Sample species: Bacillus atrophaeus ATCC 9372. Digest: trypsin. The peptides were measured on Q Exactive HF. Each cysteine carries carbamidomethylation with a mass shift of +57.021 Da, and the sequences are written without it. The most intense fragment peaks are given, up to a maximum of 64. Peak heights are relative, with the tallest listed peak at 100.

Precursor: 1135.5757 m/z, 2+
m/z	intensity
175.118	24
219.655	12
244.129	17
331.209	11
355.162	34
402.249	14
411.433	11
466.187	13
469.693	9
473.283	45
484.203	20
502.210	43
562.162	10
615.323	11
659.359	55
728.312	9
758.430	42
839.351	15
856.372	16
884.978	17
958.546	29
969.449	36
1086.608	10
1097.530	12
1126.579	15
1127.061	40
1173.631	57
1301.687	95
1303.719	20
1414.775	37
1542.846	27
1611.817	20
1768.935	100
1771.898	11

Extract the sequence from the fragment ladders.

Neutral precursor mass: 2269.137 Da, from m/z 1135.5757 at charge 2+.

From the C-terminus, the y series, with water plus one proton (19.018) as its origin:
y1 175.118: +156.100 = R
y? 331.209: +156.091 = possibly R, or G + V
y? 402.249: +71.040 = A
y? 473.283: +71.034 = A
y? 659.359: +186.076 = W
y? 758.430: +99.071 = V
y? 958.546: +200.116 = possibly L/I + S, or T + V
y? 1086.608: +128.062 = Q
y? 1173.631: +87.023 = S
y? 1301.687: +128.056 = Q
y? 1414.775: +113.088 = L/I
y? 1542.846: +128.071 = Q
y? 1768.935: +226.089 = possibly E + P
Last y ion to MH+: 501.21 = a gap that this step does not resolve

Starting from a proton (1.007), the b series reads from the N-terminus:
b2 244.129: +243.122 = possibly D + K, or R + S
b4 502.210: +258.081 = perhaps E + E
b6 728.312: +226.102 = possibly E + P
b7 856.372: +128.060 = Q
b8 969.449: +113.077 = L/I

These steps get as far as <243.122><258.081><226.102>QLQSQ<200.116>VWAA<156.091>R, leaving the gaps open. Each L may be isoleucine.

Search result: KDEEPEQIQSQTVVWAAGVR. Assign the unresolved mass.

- KD: calculated 243.122, observed 243.122
- EE: calculated 258.085, observed 258.081
- PE: calculated 226.095, observed 226.102
- TV: calculated 200.116, observed 200.116
- GV: calculated 156.090, observed 156.091
Its calculated mass is 2269.134 Da, and the precursor gives 2269.137.

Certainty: 0.99
Interpreted peaks:
175.118	y1
331.209	y3
402.249	y4
473.283	y5
659.359	y6
758.430	y7
958.546	y9
1086.608	y10
1173.631	y11
1301.687	y12
1414.775	y13
1542.846	y14
1768.935	y16
884.978	y16++
244.129	b2
502.210	b4
728.312	b6
856.372	b7
969.449	b8
1097.530	b9
1611.817	b14
355.162	b3-H2O
484.203	b4-H2O
839.351	b7-NH3
1126.579	p-H2O++
1127.061	p-NH3++